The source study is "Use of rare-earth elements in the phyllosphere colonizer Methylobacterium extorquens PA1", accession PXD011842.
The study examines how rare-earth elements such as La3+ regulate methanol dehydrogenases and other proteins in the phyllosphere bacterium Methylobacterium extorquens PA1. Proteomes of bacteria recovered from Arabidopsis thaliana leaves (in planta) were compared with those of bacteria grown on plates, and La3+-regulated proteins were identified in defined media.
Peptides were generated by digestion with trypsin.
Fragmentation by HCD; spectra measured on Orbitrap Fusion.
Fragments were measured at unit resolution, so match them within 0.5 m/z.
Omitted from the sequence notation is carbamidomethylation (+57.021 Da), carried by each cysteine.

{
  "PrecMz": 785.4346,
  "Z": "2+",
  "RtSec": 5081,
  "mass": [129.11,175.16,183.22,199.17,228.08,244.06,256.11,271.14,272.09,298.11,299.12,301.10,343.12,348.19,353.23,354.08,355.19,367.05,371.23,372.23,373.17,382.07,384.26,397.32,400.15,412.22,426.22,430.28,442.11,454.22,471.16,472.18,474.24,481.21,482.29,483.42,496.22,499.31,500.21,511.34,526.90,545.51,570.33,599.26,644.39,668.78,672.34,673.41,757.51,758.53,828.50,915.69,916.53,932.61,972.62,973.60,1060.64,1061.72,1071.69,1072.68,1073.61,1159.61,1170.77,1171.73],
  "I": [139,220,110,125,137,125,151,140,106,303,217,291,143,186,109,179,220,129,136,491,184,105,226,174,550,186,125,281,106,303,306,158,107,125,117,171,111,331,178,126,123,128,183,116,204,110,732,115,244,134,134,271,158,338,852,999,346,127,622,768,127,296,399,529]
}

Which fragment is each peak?
y1: 175.16
y4: 430.28
y6: 644.39
y7: 757.51
y8: 828.50
y9: 915.69
y10: 972.62
y11: 1071.69
y12: 1170.77
b2: 129.11
b3: 244.06
b4: 301.10
b5: 400.15
b6: 499.31
b6-H2O: 481.21
a5: 372.23
a7: 570.33
y7 isotope: 758.53
y9 isotope: 916.53

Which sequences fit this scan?
- GADGVVVGSALVDALAR (0.99)

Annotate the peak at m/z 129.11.
m/z 129.11 represents b2, namely the first 2 residues (GA), charge 1+.